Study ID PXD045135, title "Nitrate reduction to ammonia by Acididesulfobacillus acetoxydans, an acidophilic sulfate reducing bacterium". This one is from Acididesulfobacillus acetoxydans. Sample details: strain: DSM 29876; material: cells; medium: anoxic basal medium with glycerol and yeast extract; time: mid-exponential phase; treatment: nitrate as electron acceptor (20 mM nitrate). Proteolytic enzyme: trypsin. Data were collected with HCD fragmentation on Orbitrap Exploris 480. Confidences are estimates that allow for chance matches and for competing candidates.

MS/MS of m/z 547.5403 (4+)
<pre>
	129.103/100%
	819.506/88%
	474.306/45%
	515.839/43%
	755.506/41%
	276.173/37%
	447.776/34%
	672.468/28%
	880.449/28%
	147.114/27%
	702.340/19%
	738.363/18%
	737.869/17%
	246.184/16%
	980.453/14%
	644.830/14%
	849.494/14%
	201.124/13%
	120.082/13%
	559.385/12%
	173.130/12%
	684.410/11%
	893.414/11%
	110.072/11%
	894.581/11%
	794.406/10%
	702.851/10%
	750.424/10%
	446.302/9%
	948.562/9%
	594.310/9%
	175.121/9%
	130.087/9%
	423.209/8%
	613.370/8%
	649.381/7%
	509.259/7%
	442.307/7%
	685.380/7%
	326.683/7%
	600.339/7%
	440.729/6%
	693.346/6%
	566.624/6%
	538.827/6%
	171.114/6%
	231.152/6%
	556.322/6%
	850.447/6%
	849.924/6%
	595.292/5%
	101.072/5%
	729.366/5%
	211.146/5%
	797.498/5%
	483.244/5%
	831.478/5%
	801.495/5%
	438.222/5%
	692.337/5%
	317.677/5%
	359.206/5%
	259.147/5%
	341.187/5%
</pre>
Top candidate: IGTSIQLADTGIHPGSGVGNHR
Confidence: 0.90
Formula: C92H151N31O31
Monoisotopic mass: 2186.1192 Da
Mass error: +5.9 ppm
Bond coverage: 10 of 21
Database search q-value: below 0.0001
Residues the ladder does not order: I1-G2, T3-Q6, G11-I12, P14-V18, G19-H21
Assignments:
101.072: Q immonium
110.072: H immonium
171.114: b(2)
175.121: y(1)
341.187: b(4)-18
440.729: y(9)(2+)
483.244: y(4)
509.259: y(10)(2+)
594.310: y(12)(2+)
600.339: b(6)
644.830: y(13)(2+)
693.346: y(14)-18(2+)
702.340: y(14)(2+)
729.366: y(15)-17(2+)
737.869: y(15)(2+)
794.406: y(16)(2+)
849.924: y(17)-17(2+)
880.449: y(9)
Another precursor seems to contribute: FKM[Oxidation]LLTVVK (2+, m/z 547.84): y(1) 147.114, y(2) 246.184, b(2) 276.173, b(3) 423.209, y(4) 446.302, y(5) 559.385, b(5) 649.381, y(6) 672.468, b(6) 750.424, y(7) 819.506, b(7) 849.494, b(8) 948.562